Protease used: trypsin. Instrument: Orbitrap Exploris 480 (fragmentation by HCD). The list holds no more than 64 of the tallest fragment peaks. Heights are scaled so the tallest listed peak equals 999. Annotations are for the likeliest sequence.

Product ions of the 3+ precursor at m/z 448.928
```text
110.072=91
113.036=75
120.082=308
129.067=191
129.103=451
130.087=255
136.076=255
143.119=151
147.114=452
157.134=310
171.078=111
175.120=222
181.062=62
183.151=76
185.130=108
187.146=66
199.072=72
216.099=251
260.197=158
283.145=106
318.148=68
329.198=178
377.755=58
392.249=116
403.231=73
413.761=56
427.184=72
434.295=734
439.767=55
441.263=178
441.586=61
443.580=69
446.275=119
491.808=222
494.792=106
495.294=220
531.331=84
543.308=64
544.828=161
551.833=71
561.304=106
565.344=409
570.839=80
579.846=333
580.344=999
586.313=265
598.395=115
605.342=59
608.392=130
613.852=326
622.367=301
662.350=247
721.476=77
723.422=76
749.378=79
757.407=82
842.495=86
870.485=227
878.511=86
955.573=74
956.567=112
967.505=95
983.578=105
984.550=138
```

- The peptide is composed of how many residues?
  It has 12 residues.

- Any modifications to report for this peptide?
  No, nothing to report.

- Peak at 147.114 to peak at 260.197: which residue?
  The match is leucine or isoleucine (L/I): gap 113.083, residue mass 113.084.

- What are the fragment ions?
  147.114 (y1), 260.197 (y2), 187.146 (y3²⁺), 598.395 (y6), 377.755 (y7²⁺), 434.295 (y8²⁺), 491.808 (y9²⁺), 565.344 (y10²⁺), 622.367 (y11²⁺), 216.099 (b2), 129.103 (y1-H2O), 130.087 (y1-NH3), 613.852 (y11-NH3²⁺), 199.072 (b2-NH3), 120.082 (imm(F))

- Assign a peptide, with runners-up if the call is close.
  TNFDLRPAGIIK
Est. probability: 99%
Likely also present: GIRNPFTDSLAR, charge 3, m/z 449.58; its peaks: 175.120 (y1), 441.263 (b4), 446.275 (y4), 561.304 (y5), 662.350 (y6)